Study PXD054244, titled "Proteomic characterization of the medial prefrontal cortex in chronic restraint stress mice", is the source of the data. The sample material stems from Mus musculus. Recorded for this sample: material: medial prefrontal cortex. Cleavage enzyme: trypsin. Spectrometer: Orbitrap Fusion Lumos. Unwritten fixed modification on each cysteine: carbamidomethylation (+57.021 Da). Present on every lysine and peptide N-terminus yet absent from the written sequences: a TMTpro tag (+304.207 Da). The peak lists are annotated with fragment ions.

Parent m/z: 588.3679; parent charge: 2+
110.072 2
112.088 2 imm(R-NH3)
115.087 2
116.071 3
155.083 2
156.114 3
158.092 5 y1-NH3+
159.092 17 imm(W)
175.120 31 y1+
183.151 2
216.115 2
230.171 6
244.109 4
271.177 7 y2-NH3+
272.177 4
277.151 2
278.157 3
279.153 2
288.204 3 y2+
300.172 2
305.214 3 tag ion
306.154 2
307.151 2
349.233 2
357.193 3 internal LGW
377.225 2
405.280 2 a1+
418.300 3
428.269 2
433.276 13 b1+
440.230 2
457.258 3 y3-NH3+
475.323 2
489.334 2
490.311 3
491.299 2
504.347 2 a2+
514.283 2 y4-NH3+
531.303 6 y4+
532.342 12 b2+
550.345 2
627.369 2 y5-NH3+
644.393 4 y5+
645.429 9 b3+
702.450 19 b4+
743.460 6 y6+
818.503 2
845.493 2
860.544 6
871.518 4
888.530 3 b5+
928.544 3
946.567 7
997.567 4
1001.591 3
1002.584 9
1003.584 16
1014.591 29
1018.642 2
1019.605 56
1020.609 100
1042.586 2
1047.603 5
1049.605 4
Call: QVLGWIR
Posterior probability: 99%
Molecular formula: C49[13C]7H91N13[15N]2O12 | Mass error: +5.5 ppm | Intensity explained: 33% | Bond coverage: 6 of 6 | Order taken from the database: none